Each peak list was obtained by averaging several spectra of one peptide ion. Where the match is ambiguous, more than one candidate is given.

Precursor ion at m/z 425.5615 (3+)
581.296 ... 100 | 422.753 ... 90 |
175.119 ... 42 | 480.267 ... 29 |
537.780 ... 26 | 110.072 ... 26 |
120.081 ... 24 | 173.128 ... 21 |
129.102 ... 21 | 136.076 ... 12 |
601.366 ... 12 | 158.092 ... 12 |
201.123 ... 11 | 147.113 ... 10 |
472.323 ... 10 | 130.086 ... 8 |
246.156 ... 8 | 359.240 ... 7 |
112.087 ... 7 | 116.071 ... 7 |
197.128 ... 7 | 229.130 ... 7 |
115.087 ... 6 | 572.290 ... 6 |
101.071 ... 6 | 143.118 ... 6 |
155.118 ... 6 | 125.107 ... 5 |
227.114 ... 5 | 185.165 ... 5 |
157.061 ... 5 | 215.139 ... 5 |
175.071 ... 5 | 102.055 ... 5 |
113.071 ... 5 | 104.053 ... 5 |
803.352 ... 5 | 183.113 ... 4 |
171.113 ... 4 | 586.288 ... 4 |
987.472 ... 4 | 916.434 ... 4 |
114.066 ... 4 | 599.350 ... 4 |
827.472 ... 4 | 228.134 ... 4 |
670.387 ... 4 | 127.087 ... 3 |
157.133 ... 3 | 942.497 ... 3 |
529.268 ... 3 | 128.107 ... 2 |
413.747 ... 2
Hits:
1. LSDDSRELLAR 99%
Backbone bonds with an ion: 9 of 10
Protein: ATP phosphoribosyltransferase (hisG, P60757)
Position in protein: 17-27
Protein's organism: Escherichia coli
Explained peaks: 581.296 y10^2, 422.753 y7^2, 175.119 y1, 480.267 y8^2, 537.780 y9^2, 173.128 a2, 601.366 y5, 158.092 y1-17, 201.123 b2, 472.323 y4, 246.156 y2, 359.240 y3, 112.087 imm(R-17), 229.130 y2-17, 572.290 y10-18^2, 102.055 imm(E), 803.352 b7, 183.113 b2-18, 916.434 b8, 827.472 y7-17, 942.497 y8-17, 529.268 y9-17^2, 413.747 y7-18^2

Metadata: The sample under study is from Escherichia coli. Fragmentation method: HCD.